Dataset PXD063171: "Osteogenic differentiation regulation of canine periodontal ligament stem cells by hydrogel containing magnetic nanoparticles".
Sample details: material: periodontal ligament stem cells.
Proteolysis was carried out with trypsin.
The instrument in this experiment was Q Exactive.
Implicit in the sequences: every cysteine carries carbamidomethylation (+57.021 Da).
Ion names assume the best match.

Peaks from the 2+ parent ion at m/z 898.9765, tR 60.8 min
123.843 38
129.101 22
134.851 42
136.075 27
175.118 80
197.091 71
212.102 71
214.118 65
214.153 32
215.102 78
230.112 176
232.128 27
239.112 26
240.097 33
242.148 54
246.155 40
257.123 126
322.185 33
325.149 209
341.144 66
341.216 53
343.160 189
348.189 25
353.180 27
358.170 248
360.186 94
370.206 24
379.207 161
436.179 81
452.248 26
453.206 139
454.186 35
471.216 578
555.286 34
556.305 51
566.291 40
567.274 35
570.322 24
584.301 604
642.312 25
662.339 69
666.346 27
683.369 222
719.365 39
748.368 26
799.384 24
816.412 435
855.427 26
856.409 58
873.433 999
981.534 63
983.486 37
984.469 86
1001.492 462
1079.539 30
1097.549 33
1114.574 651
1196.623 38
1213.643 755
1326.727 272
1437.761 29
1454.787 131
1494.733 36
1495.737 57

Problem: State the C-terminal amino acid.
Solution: Residue: arginine (R).

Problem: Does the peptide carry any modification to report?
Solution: Yes, namely acetylation on the N-terminus.

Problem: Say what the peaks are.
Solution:
m/z 175.12: y1
m/z 322.19: y2
m/z 379.21: y3
m/z 662.34: y5
m/z 719.37: y6
m/z 816.41: y7
m/z 873.43: y8
m/z 1001.49: y9
m/z 1114.57: y10
m/z 1213.64: y11
m/z 1326.73: y12
m/z 1454.79: y13
m/z 215.10: b2
m/z 343.16: b3
m/z 471.22: b4
m/z 584.30: b5
m/z 683.37: b6
m/z 981.53: b9
m/z 799.38: y7-NH3
m/z 856.41: y8-NH3
m/z 984.47: y9-NH3
m/z 1097.55: y10-NH3
m/z 1196.62: y11-NH3
m/z 1437.76: y13-NH3
m/z 197.09: b2-H2O
m/z 325.15: b3-H2O
m/z 453.21: b4-H2O
m/z 566.29: b5-H2O
m/z 567.27: b5-NH3
m/z 666.35: b6-NH3
m/z 556.31: a5
m/z 212.10: internal GPG
m/z 214.15: internal QI-CO
m/z 230.11: internal TQ
m/z 242.15: internal QI
m/z 257.12: internal QQ
m/z 341.22: internal QIV
m/z 358.17: internal TQQ
m/z 370.21: internal QQI

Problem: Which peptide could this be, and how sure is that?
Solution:
#1 (ac)-ATQQIVLQGPGPWGFR	very strong, 99%

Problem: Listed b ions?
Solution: b2, b3, b4, b5, b6 and b9.

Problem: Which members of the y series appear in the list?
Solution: y1, y2, y3, y5, y6, y7, y8, y9, y10, y11, y12 and y13.